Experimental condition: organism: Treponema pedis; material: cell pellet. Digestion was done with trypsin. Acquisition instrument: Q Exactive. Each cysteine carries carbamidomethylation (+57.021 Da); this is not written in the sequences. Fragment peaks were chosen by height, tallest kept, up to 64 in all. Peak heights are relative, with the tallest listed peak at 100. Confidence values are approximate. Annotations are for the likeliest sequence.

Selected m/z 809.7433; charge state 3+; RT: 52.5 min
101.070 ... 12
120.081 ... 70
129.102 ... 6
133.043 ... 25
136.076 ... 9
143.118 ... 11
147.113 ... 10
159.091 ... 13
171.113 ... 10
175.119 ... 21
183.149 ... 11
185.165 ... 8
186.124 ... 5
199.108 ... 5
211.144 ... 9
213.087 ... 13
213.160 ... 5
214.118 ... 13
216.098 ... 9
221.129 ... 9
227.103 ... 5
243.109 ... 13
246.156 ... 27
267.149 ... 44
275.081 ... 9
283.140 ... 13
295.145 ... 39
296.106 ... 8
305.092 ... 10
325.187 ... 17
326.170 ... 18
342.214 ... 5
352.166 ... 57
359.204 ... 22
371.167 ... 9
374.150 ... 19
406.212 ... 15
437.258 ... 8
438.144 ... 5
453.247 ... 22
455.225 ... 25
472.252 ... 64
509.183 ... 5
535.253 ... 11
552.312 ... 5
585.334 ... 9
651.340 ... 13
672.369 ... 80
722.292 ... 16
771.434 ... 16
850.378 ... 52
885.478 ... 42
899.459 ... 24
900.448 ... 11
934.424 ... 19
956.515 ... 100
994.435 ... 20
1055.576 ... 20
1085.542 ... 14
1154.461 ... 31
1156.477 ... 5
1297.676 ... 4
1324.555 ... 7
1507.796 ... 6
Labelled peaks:
- y1 +R, 175.119
- y2 +A, 246.156
- y4 +PE, 472.252
- y5 +I, 585.334
- y6 +S, 672.369
- y7 +V, 771.434
- y8 +N, 885.478
- y9 +A, 956.515
- y10 +V, 1055.576
- y12 +NQ, 1297.676
- b2 +VN, 214.118
- b3 +C, 374.150
- b6 +YGQ, 722.292
- y4-17, 455.225
- a2, 186.124
- internal GQP, 283.140
- internal PLN, 325.187
- internal NCY, 438.144
- internal PLNQ, 453.247
- internal CYGQ, 509.183
- internal PLNQV, 552.312
- imm(Q), 101.070
- imm(C(cam)), 133.043
- imm(Y), 136.076
Top hit: VNCYGQPTPLNQVANVSIPEAR (0.99)
Mods: only the fixed ones
Chemical formula: C104H167N31O34S
Calculated mass: 2426.2012 Da
Mass error: +2.8 ppm
Share of listed intensity explained: 46%
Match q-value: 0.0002
Protein: Ribosome-recycling factor (frr, S6A1F4)
Observed mass: 2426.208 Da
Residues the ladder does not order: V1-N2, Y4-Q6, P7-L10, N11-Q12, P19-E20
Looks chimeric with: FFGICGSPSMECVK, charge 2, m/z 809.86; its peaks: y1 147.113, b2 295.145, b3 352.166, y3 406.212, y4 535.253, y7 850.378, y9 994.435, y10 1154.461